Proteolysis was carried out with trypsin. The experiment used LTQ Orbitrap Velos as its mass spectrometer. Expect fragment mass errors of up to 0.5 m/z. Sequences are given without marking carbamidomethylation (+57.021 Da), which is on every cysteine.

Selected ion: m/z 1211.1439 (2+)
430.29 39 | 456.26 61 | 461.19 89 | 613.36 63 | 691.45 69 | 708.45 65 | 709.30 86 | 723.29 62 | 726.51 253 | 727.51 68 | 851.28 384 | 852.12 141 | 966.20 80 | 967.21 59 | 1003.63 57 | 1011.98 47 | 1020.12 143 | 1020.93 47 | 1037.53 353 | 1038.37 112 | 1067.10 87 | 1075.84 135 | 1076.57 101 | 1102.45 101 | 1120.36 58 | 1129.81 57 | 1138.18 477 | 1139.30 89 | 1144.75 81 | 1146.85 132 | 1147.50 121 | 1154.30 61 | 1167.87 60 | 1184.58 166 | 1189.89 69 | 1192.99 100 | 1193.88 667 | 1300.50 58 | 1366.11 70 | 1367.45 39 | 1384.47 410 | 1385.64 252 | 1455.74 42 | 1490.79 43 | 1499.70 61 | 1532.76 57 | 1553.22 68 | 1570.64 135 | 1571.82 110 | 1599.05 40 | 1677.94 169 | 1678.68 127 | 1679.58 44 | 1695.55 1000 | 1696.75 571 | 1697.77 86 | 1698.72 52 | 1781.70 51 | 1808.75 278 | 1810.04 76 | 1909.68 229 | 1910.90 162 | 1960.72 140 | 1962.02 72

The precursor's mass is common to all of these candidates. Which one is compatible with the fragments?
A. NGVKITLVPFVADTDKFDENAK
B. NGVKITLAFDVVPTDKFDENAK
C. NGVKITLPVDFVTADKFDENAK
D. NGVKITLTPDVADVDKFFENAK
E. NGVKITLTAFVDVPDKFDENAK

Choice C (NGVKITLPVDFVTADKFDENAK).

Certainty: 0.99
Identified fragments: {"1695.55": "y15", "1696.75": "y15 iso1", "1138.18": "y10", "1384.47": "y12", "851.28": "y7", "1037.53": "b10 or y9", "1808.75": "y16", "726.51": "b7", "1385.64": "y12 iso1", "1909.68": "y17", "1184.58": "b11", "1020.12": "y9-NH3 or b10-NH3", "852.12": "y7 iso1", "1960.72": "b18", "1570.64": "b15", "1075.84": "y19 2+", "1678.68": "y15-NH3", "1571.82": "b15 iso1", "1102.45": "b20 2+", "461.19": "y4", "1139.30": "y10 iso1", "1067.10": "y19-H2O 2+", "709.30": "b7-NH3", "966.20": "y8", "727.51": "b7 iso1", "613.36": "b6", "723.29": "y6", "1499.70": "y13", "967.21": "y8 iso1", "1120.36": "y10-H2O", "1011.98": "y18 2+", "1679.58": "y15-NH3 iso1", "1455.74": "b14"}